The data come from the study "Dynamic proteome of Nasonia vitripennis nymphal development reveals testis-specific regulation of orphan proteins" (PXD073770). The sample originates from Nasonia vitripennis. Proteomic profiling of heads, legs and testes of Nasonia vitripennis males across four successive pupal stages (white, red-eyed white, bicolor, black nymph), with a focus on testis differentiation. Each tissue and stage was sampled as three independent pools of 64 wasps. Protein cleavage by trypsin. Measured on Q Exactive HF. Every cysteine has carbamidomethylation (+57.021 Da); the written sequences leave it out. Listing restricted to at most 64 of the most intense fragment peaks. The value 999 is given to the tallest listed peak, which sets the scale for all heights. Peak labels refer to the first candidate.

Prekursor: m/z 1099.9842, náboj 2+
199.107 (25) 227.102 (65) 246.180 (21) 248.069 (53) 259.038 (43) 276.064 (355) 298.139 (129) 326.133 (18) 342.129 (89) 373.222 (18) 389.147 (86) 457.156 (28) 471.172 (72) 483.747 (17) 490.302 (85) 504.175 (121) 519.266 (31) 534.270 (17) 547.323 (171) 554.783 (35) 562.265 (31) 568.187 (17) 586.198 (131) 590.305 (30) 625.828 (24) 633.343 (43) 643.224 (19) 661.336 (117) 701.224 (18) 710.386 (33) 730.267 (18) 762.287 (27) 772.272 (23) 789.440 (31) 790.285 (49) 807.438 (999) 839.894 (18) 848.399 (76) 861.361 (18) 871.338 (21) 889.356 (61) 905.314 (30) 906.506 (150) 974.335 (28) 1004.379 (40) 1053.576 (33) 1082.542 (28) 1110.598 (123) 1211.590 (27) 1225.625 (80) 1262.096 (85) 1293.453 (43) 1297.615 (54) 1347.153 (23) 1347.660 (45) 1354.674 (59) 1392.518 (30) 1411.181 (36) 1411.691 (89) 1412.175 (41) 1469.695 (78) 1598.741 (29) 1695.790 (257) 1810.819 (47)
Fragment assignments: int. PE-CO 199.107, int. PE 227.102, y2 246.180, a2 248.069, b2 276.064, int. DPE 342.129, b3 389.147, int. DPED 457.156, int. PEDE 471.172, y4 490.302, b4 504.175, y5 547.323, int. PYGPF 562.265, int. PEDED 586.198, int. PEDEDG 643.224, int. PYGPFV 661.336, y6 710.386, b6 730.267, y7 807.438, y15²⁺ 848.399, y8 906.506, b8 974.335, y9 1053.576, y10 1110.598, y11 1225.625, b11 1293.453, y12 1354.674, b12 1392.518, y13 1469.695, y14 1598.741, y15 1695.790, y16 1810.819
Proposed sequence: DCLDPEDEDGFVPYGPFVK [99%]
Elemental formula: C99H139N21O34S; Theoretical neutral mass: 2197.9514 Da; Mass error: +1.1 ppm; Share of listed intensity explained: 75%; Backbone bonds with an ion: 15 of 18; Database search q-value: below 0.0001; From protein: Myosin light chain alkali (100115460, A0A7M7G1X6); Taxon: Nasonia vitripennis; Measured neutral mass: 2197.954 Da; Order not shown by the fragments: D1-C2, P16-F17, V18-K19